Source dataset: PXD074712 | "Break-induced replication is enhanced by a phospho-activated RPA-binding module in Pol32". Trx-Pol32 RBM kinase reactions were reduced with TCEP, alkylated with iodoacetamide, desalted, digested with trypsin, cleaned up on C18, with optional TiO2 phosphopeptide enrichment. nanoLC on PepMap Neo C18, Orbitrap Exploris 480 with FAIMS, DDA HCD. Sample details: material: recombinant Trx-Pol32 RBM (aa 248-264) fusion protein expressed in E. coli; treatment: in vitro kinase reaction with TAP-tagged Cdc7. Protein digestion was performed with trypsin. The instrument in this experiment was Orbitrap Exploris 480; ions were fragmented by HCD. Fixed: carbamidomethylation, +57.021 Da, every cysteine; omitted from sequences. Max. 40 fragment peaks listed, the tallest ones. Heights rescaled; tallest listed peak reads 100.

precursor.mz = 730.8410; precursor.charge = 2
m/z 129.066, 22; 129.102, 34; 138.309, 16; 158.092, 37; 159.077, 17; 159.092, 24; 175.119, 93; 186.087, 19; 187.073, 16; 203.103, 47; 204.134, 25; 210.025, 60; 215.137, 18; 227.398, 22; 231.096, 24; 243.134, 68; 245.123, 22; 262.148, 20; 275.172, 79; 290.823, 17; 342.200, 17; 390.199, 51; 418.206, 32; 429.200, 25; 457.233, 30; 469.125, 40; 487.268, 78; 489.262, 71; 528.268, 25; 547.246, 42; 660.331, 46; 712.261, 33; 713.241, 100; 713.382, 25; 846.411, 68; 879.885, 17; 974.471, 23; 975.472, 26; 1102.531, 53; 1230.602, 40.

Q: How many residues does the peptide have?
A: A total of 12 residues.

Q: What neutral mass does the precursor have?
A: First m/z − 1.00728, then × 2: 1459.667 Da.

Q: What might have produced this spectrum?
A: TEQGAQWLEENR
Conf.: very high, 99%

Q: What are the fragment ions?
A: y1 at 175.119, y6 at 846.411, y9 at 1102.531, a2 at 203.103, y5 at 660.331, y4 at 547.246, y10 at 1230.602, y1-NH3 at 158.092, y3 at 418.206, y7 M+1 at 975.472, b2 at 231.096, immonium W at 159.092, y7 at 974.471

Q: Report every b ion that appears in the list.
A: b2.

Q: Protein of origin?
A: Transcriptional regulator YqjI (yqjI, P64588, Escherichia coli), residues 128 to 139.